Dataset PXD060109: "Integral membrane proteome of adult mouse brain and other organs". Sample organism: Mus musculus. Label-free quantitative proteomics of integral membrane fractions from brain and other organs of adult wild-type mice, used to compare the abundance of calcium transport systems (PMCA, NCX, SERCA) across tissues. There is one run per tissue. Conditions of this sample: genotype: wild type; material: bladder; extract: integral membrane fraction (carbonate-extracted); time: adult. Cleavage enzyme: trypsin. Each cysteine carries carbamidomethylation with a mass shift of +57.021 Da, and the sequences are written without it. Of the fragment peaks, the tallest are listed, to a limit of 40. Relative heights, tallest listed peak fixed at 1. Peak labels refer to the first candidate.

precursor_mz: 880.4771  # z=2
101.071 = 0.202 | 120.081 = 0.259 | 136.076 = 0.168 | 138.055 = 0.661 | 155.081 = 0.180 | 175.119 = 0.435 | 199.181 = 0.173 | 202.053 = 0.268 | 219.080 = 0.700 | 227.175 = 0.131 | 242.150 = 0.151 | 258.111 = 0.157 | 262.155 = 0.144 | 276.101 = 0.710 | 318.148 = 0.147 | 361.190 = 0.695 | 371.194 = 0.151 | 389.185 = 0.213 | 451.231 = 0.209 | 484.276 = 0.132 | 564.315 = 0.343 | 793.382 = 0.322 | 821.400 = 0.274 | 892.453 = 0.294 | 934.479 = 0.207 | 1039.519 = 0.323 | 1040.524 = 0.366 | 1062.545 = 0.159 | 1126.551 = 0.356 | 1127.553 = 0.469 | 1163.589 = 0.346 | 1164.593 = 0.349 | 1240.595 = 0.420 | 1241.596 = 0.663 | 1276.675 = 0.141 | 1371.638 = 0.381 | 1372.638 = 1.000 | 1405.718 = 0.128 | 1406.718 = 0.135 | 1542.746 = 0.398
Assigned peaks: 175.119: y_1, 821.400: y_7, 934.479: y_8, 1062.545: y_9, 1163.589: y_10, 1276.675: y_11, 1405.718: y_12, 227.175: b_2, 484.276: b_4, 199.181: a_2, 101.071: immonium Q, 1164.593: y_10 isotope, 1406.718: y_12 isotope
Leading candidate: ILQELTQLTDELTSR
Probability correct: 99%
Runners-up: none in contention
Matched intensity: 22% | From protein: CD209 antigen-like protein B (Cd209b, Q8CJ91) | Residues: 90-104 | Organism: Mus musculus | Residues whose order the peaks leave open: T9-S14